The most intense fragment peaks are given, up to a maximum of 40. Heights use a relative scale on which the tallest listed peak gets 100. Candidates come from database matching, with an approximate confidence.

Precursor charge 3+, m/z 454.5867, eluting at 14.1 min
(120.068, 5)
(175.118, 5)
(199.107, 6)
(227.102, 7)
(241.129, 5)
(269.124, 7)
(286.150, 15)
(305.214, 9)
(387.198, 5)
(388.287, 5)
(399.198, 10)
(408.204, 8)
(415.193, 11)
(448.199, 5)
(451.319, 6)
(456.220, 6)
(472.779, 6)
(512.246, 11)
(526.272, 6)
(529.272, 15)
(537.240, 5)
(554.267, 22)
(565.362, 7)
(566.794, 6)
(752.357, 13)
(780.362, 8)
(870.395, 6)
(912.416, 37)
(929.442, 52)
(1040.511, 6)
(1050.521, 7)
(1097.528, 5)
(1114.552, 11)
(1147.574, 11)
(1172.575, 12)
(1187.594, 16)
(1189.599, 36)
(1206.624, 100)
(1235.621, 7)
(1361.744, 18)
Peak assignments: b2-NH3 = 269.124; b2 = 286.150; cleaved tag = 305.214; a3 = 387.198; b6^2 = 399.198; b3 = 415.193; y1 = 451.319; b7^2 = 456.220; b4-NH3 = 554.267; y2 = 565.362; b6-NH3 = 780.362; precursor = 1361.744
Hits:
1. REERPENK(+304.21) (0.98)
Mass error: -0.1 ppm
Explained intensity: 23%
Protein: Protein PRRC2C (Prrc2c, Q3TLH4)
Organism: Mus musculus
Stretches of unproven order: R1-E2, R4-E6

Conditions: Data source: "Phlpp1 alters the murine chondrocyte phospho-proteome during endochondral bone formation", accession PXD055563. The sample comes from Mus musculus. Recorded for this sample: material: chondrocytes; extract: total protein (unenriched); fraction: 06. Proteins were cut into peptides with trypsin. Analysis was carried out on Orbitrap Fusion Lumos.